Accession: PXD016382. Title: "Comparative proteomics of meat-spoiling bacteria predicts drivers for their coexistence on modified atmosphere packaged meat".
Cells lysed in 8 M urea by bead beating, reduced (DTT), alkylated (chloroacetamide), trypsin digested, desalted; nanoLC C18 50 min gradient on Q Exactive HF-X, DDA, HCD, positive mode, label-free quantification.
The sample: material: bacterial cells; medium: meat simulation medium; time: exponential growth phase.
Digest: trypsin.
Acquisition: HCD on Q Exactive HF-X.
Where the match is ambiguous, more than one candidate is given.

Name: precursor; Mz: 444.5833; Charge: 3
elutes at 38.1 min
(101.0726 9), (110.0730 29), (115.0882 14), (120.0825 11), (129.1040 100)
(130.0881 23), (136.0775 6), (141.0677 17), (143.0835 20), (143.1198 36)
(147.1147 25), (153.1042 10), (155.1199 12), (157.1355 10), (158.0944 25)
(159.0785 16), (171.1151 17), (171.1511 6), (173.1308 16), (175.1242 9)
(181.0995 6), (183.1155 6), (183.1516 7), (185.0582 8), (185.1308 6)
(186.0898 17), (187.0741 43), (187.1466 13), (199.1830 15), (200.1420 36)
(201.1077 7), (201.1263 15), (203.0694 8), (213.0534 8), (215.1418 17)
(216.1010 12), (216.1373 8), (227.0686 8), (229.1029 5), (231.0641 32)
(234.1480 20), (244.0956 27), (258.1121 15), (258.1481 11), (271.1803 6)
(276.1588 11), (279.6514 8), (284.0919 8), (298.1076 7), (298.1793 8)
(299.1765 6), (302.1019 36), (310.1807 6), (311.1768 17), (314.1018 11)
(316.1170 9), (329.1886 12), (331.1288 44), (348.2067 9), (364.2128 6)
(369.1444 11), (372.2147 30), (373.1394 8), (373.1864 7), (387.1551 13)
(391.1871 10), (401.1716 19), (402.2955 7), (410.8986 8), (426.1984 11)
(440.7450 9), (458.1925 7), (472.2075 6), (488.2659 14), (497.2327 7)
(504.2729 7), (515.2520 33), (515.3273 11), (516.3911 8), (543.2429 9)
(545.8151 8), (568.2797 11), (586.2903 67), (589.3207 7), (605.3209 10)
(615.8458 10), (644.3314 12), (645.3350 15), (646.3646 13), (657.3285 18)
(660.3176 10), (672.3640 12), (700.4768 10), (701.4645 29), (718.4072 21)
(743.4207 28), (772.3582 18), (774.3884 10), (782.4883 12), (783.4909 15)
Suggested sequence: TGT[-18.0106]PIHPMAPLSK (confidence 0.85) / something unlisted (confidence 0.15)
Chemical formula: C60H98N16O16S; Intensity explained: 24%; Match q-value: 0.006; Residues whose order the peaks leave open: P4-I5, A9-L11
Fragment ions:
110.0730: imm(H)
129.1040: y1-H2O
130.0881: y1-NH3
141.0677: b2-H2O
147.1147: y1
159.0785: b2
216.1373: y2-H2O
234.1480: y2
364.2128: y10+++
372.2147: y7++
410.8986: y12+++
440.7450: y8++
515.3273: y5
545.8151: y10++
589.3207: b6
615.8458: y12++
646.3646: y6
743.4207: y7